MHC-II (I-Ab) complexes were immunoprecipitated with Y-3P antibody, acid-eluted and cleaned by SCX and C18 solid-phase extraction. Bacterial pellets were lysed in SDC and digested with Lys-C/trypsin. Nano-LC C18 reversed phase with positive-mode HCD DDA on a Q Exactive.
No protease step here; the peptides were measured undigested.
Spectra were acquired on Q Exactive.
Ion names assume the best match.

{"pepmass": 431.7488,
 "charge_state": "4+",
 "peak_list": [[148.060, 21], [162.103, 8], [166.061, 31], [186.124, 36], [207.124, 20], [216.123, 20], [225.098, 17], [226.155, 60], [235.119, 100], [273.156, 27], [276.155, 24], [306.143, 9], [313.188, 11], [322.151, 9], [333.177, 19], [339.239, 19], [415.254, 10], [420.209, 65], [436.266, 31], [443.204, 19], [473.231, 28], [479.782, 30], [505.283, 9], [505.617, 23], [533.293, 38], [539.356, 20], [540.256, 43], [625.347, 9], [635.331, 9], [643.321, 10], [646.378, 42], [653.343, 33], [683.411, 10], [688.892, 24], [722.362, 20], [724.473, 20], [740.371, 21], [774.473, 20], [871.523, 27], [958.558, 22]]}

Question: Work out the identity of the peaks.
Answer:
y1	148.060
y2	276.155
y3	333.177
y4	420.209
y5	533.293
y6	646.378
y7	774.473
y8	871.523
y8^2	436.266
y9	958.558
y9^2	479.782
y13^2	688.892
y14^3	505.283
b6	653.343
b6-H2O	635.331
a6	625.347
int(GK)	186.124
int(PH-CO)	207.124
int(HS)	225.098
int(PK)	226.155
int(PH)	235.119
int(SGK)	273.156
int(SAF)	306.143
int(SPK)	313.188
int(PHS)	322.151
int(PKI)	339.239
int(HSAF)	443.204
int(PKIIS)	539.356
int(PHSAF)	540.256

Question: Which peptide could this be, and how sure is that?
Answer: IPHSAFISPKIISGKE
Estimated confidence: 0.99
Could also be: nothing close

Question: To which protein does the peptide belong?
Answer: Homeodomain-interacting protein kinase 3 (Hipk3, Q9ERH7, Mus musculus), residues 778 to 793.